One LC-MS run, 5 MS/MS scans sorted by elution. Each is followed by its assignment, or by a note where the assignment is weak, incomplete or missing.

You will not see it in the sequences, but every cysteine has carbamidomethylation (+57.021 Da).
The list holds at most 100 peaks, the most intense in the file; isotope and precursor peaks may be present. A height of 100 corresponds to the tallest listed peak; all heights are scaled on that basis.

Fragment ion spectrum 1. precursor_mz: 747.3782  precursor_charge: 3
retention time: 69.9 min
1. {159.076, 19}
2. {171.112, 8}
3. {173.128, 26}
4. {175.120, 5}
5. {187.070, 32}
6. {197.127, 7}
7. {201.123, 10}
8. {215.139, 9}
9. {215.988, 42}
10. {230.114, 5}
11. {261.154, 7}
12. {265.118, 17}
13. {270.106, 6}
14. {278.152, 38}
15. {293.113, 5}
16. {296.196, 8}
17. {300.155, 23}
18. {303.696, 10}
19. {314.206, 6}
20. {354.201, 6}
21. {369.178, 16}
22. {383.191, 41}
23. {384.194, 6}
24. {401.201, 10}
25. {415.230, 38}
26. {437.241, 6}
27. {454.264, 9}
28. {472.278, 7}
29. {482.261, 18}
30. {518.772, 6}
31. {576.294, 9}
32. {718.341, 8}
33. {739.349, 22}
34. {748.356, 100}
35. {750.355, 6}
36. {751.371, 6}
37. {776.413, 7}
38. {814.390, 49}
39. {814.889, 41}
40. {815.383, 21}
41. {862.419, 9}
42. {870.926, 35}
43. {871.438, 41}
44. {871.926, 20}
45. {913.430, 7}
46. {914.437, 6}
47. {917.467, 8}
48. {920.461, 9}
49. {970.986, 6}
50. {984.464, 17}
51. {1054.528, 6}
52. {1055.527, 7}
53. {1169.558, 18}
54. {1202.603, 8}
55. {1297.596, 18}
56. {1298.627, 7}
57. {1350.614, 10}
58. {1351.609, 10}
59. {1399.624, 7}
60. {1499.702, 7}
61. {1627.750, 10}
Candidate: GELTVIGATTQDEYRNTIMK (prob. 0.99)
Bonds covered: 10 of 19
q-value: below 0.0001
Source protein: ATP-dependent Clp protease ATP-binding subunit (IGS65_003420, A0AAX1K4C1)
Residues whose order the peaks leave open: G1-E2, G7-A8, E13-I18, M19-K20
Labelled peaks: 814.39 y14 2+; 814.89 y14 2+ 13C; 383.19 b4-H2O; 278.15 y2; 870.93 y15 2+; 187.07 b2; 173.13 internal TV-CO; 300.16 b3; 159.08 a2; 1169.56 y9; 482.26 b5-H2O; 1297.60 y10; 265.12 internal EY-CO; 1627.75 y14; 401.20 b4; 201.12 internal TV; 215.14 internal LT; 920.46 y16 2+; 862.42 y15-NH3 2+; 296.20 internal LTV-H2O; 171.11 internal IG; 197.13 internal LT-H2O; 1499.70 y12; 1055.53 y8 13C; 384.19 b4-H2O 13C; 314.21 internal LTV; 970.99 y17 2+; 1054.53 y8; 750.36 y12 2+; 293.11 internal EY; 230.11 internal TQ

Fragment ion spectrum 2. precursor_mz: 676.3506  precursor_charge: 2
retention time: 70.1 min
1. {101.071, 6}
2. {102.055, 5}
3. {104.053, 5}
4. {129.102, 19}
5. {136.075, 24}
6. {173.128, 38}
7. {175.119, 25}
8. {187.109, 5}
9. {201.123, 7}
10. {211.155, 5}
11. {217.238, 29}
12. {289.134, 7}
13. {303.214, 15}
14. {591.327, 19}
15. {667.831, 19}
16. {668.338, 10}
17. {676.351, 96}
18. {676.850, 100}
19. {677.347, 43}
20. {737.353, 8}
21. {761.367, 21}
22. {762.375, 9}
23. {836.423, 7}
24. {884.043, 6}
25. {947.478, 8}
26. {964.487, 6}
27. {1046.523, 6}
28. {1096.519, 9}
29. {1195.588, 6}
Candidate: RVGWFDSVVMR (prob. 0.99)
Bonds covered: 6 of 10
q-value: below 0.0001
Source protein: Adenylosuccinate synthetase (purA, Q8DW14)
Residues whose order the peaks leave open: G3-D6, S7-V8
Labelled peaks: 676.85 parent 2+ 13C; 676.35 parent 2+; 677.35 parent 2+ 13C2; 175.12 y1; 761.37 b6; 667.83 parent-NH3 2+; 591.33 y5; 668.34 parent-NH3 2+ 13C; 1096.52 y9; 762.38 b6 13C; 947.48 b8; 289.13 y2-NH3; 1046.52 b9; 1195.59 y10; 104.05 immonium M

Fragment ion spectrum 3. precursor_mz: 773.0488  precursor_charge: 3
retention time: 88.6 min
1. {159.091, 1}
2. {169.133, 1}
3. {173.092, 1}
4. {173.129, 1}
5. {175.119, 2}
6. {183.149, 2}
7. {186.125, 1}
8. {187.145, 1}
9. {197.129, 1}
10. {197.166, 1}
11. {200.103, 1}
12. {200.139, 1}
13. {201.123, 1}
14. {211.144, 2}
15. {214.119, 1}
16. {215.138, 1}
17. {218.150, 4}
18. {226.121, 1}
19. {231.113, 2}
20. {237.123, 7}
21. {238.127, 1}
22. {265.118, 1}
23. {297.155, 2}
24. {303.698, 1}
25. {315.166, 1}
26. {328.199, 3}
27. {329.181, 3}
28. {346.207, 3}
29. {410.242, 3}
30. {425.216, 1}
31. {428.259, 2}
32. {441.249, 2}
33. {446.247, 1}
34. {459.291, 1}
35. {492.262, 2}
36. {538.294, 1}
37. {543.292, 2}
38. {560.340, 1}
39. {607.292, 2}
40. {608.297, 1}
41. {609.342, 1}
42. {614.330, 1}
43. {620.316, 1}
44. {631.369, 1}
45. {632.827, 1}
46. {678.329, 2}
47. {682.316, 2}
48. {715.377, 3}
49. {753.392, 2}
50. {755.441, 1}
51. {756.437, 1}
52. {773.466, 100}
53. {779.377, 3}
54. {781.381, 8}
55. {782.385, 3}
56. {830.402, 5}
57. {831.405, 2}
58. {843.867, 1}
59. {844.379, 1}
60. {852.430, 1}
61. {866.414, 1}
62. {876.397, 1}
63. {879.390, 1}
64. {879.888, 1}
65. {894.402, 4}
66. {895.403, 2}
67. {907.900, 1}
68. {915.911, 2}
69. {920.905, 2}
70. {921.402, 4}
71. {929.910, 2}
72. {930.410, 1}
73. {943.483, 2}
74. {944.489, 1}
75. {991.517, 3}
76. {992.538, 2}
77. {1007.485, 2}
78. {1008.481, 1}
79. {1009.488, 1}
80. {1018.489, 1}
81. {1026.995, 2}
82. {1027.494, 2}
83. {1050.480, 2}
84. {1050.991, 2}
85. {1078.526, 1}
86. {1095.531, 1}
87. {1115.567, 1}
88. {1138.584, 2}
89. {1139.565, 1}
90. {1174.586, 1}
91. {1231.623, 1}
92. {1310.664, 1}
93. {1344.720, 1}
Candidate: SSAIEHGVPLFTALDTADAM[Oxidation]VR (prob. 0.90)
Bonds covered: 13 of 21
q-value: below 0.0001
Source protein: Carbamoyl phosphate synthase large chain (carB, Q8DUP3)
Residues whose order the peaks leave open: S2-G7, P9-L10, A19-V21
Labelled peaks: 781.38 b8; 830.40 y8-CH4SO; 894.40 y8; 779.38 y7; 991.52 b10; 782.39 b8 13C; 715.38 y7-CH4SO; 175.12 y1; 607.29 y5; 682.32 b7; 943.48 y9-CH4SO; 492.26 y4; 678.33 y6; 831.41 y8-CH4SO 13C; 1007.49 y9; 753.39 a8; 895.40 y8 13C; 1138.58 b11; 543.29 y5-CH4SO; 1008.48 y9 13C; 1310.66 b13; 876.40 y8-H2O; 614.33 y6-CH4SO; 1009.49 y9 13C2; 944.49 y9-CH4SO 13C; 608.30 y5 13C; 620.32 b12 2+; 1115.57 y21 2+; 1078.53 y10

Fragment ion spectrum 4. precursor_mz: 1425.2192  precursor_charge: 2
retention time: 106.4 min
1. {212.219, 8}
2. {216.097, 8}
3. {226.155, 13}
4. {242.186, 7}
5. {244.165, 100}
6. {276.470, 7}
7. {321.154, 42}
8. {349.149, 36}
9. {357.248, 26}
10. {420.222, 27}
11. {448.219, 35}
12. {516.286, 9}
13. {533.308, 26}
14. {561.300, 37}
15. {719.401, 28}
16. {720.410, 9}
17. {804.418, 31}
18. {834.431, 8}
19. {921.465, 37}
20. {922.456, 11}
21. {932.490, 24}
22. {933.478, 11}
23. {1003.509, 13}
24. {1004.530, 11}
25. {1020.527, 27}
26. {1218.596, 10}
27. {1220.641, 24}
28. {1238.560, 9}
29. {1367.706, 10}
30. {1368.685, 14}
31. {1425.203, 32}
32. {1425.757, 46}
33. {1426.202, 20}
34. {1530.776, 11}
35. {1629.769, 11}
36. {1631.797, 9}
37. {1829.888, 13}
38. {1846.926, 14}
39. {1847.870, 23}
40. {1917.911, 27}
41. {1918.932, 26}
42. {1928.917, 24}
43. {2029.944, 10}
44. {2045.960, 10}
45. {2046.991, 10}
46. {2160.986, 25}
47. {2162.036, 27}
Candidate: GAGYVLKDQATNTYFSLVSDNTFLPK (prob. 0.99)
Bonds covered: 16 of 25
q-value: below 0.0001
Source protein: Glucosyltransferase-SI (gtfC, P13470)
Residues whose order the peaks leave open: G1-Y4, K7-D8, T11-N12, S16-L17, N21-F23, P25-K26
Labelled peaks: 244.17 y2; 321.15 a4; 921.47 y8; 561.30 b6; 349.15 b4; 448.22 b5; 1425.20 parent 2+; 804.42 b8; 719.40 y6; 420.22 a5; 1020.53 y9; 1917.91 y17; 357.25 y3; 533.31 a6; 932.49 b9; 1220.64 y11; 1846.93 y16; 1003.51 b10; 1829.89 b17; 226.16 y2-H2O; 1530.78 y13; 1629.77 b15; 1367.71 y12; 1218.60 b12; 1631.80 y14; 720.41 y6 13C; 1238.56 b23-NH3 2+; 834.43 y7; 216.10 internal TN; 242.19 internal LK

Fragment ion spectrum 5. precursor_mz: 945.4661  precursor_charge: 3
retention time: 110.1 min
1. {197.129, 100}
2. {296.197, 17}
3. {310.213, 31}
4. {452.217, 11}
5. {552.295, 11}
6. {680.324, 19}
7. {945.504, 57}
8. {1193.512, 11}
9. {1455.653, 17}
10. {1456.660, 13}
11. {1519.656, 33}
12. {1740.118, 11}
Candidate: VPVIETGVGNVHIYVDEFADLDM[Oxidation]ASK (prob. 0.60)
Labelled peaks: 197.13 b2; 1519.66 y13; 310.21 internal PVI; 680.32 y6; 296.20 b3; 1455.65 y13-CH4SO; 1456.66 y13-CH4SO 13C; 452.22 y4

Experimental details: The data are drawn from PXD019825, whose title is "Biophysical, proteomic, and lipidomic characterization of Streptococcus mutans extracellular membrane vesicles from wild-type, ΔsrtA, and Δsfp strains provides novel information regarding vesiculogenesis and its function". In terms of species, the sample is from Streptococcus mutans serotype C. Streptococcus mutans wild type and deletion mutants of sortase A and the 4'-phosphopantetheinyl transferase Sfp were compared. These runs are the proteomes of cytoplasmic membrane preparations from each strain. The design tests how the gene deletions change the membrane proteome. Recorded for this sample: material: cytoplasmic membrane; medium: Terleckyj defined medium; genotype: srtA deletion. Digestion was done with trypsin. Which instrument? Q Exactive HF.